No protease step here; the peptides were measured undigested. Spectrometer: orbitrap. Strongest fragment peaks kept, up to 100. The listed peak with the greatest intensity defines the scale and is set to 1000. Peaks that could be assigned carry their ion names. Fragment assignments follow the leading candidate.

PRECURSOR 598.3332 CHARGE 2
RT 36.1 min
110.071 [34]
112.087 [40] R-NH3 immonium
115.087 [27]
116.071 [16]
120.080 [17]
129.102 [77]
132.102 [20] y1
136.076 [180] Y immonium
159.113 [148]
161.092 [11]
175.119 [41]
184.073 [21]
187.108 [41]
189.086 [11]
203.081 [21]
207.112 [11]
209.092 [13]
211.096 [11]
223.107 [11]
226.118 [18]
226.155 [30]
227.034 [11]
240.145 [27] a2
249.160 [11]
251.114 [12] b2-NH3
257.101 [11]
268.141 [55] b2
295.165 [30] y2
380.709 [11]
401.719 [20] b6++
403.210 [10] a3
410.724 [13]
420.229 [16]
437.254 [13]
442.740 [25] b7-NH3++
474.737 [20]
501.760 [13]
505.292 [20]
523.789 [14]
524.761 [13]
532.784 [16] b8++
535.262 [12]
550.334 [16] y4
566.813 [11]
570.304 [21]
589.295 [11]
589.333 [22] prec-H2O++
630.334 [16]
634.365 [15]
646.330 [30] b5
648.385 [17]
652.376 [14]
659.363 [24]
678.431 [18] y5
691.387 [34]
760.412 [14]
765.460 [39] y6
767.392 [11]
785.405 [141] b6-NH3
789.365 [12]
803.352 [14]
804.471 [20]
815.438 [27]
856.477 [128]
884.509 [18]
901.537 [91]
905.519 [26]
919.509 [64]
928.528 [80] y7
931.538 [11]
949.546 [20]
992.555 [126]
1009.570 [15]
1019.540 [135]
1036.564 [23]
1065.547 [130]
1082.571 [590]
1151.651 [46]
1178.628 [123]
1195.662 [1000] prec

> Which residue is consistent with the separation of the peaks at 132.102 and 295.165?
The difference is 163.063, which corresponds to tyrosine (Y), residue mass 163.063.

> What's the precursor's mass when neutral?
Result 1194.652 Da; calc: (m/z − 1.00728) × 2.

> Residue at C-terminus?
That is leucine or isoleucine (L/I).

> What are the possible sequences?
(pyro)-QRYSKRVYI (near certain, 99%)

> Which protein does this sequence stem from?
Dolichyl-diphosphooligosaccharide--protein glycosyltransferase subunit STT3B (STT3B, Q8TCJ2), residues 284 to 292.

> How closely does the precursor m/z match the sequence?
m/z (calc) = 598.3327; error = +0.8 ppm.

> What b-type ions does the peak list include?
b2, b5, b6 and b8.

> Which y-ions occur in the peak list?
y1, y2, y4, y5, y6 and y7.